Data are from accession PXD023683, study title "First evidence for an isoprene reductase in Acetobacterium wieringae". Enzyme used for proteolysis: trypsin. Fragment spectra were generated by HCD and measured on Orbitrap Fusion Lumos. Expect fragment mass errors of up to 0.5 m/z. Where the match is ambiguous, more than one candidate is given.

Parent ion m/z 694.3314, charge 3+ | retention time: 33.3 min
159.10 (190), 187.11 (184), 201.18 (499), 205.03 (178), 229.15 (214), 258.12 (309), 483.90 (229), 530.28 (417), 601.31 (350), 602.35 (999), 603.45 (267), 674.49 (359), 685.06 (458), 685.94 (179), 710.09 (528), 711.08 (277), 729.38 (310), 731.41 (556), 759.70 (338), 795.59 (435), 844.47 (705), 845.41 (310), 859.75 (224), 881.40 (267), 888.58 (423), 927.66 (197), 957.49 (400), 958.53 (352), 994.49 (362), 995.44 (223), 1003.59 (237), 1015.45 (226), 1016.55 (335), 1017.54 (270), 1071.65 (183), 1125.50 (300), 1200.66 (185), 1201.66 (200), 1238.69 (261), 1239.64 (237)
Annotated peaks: 530.28 (y4), 601.31 (y5), 729.38 (y6), 844.47 (y7), 957.49 (y8), 1201.66 (y10), 710.09 (y12(2+)), 759.70 (y13(2+)), 795.59 (y14(2+)), 859.75 (y15(2+)), 888.58 (y16(2+)), 205.03 (b2), 187.11 (b2-H2O), 845.41 (y7+i)
Sequences that fit: {"FGTGEAVAFEN[Deamidated]IDKAPEER": "toss-up"}